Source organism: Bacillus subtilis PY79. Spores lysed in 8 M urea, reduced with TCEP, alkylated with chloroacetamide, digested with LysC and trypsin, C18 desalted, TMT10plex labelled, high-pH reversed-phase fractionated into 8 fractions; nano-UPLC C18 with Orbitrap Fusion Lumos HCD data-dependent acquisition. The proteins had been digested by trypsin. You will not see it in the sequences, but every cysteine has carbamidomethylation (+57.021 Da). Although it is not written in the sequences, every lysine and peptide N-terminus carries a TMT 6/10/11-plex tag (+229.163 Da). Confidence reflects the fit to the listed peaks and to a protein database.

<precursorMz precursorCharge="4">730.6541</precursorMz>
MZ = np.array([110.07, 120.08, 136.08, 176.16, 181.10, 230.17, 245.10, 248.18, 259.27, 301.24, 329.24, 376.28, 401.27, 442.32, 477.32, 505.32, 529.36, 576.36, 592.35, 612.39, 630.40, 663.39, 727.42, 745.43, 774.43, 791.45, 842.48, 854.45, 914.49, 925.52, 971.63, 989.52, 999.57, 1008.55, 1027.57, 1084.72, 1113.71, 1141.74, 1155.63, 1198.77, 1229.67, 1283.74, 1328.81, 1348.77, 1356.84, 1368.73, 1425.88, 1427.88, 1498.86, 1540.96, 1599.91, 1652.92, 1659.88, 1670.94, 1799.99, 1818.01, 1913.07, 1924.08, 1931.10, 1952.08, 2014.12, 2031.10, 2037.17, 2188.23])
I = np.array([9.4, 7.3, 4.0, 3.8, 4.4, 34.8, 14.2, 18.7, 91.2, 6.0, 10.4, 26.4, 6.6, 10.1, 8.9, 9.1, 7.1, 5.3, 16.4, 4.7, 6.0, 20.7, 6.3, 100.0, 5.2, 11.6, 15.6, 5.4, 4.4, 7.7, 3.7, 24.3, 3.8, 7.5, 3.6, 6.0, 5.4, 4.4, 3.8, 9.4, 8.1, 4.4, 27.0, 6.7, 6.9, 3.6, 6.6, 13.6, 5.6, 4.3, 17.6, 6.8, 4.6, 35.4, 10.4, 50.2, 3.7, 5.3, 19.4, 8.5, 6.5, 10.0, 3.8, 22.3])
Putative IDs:
1. VISTDPM(+15.99)IFATIRPNNIQASEK: 0.99
Calculated mass: 2918.5941 Da | Mass error: -2.3 ppm | Cleavages seen: 18 of 21 | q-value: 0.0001 | Taxon: Bacillus subtilis | Observed mass: 2918.587 Da | Residues the ladder does not order: I12-R13, P14-N16
Interpreted peaks: 376.28 -> y1 | 505.32 -> y2 | 592.35 -> y3 | 663.39 -> y4 | 791.45 -> y5 | 1229.67 -> y9 | 1498.86 -> y11 | 1599.91 -> y12 | 1670.94 -> y13 | 1818.01 -> y14 | 1931.10 -> y15 | 329.24 -> b1 | 442.32 -> b2 | 529.36 -> b3 | 630.40 -> b4 | 745.43 -> b5 | 842.48 -> b6 | 989.52 -> b7 | 1008.55 -> b16²⁺ | 774.43 -> y5-NH3 | 1652.92 -> y13-H2O | 1799.99 -> y14-H2O | 1913.07 -> y15-H2O | 2014.12 -> y16-CH4SO | 612.39 -> b4-H2O | 727.42 -> b5-H2O | 925.52 -> b7-CH4SO | 1952.08 -> b16-CH4SO | 1155.63 -> b19-H2O²⁺ | 301.24 -> a1 | 245.10 -> internal PM(+15.99) | 120.08 -> immonium F | 230.17 -> whole tag